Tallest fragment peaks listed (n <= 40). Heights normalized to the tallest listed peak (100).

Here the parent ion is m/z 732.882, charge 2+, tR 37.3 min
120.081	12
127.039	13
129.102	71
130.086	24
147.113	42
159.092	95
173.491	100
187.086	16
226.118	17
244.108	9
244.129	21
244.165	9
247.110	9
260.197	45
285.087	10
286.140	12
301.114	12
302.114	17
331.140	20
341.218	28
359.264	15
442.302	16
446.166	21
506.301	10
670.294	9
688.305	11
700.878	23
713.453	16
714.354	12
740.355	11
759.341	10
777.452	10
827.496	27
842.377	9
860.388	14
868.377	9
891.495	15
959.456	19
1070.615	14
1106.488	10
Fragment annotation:
m/z 129.10: y1-18
m/z 130.09: y1-17
m/z 147.11: y1
m/z 159.09: Imm-W
m/z 244.11: internal GW
m/z 244.13: internal DK
m/z 247.11: internal VM(ox)
m/z 260.20: y2
m/z 302.11: internal WD
m/z 331.14: b3
m/z 359.26: y3
m/z 442.30: y4-64
m/z 446.17: b4
m/z 506.30: y4
m/z 670.29: b6-18
m/z 688.31: b6
m/z 700.88: precursor-64^2
m/z 713.45: y7-64
m/z 759.34: b7
m/z 777.45: y7
m/z 827.50: y8-64
m/z 842.38: b8-18
m/z 860.39: b8
m/z 891.50: y8
m/z 959.46: b9
m/z 1070.62: y10-64
m/z 1106.49: b10
Best hit: SGWDKNATVM(ox)VLK
How sure: 99%
Modifications: oxidation on M10 | Theoretical neutral mass: 1463.7443 Da | Measured neutral mass: 1463.749 Da

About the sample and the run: The protease here was trypsin. Fragment spectra were generated by HCD and measured on Orbitrap Fusion.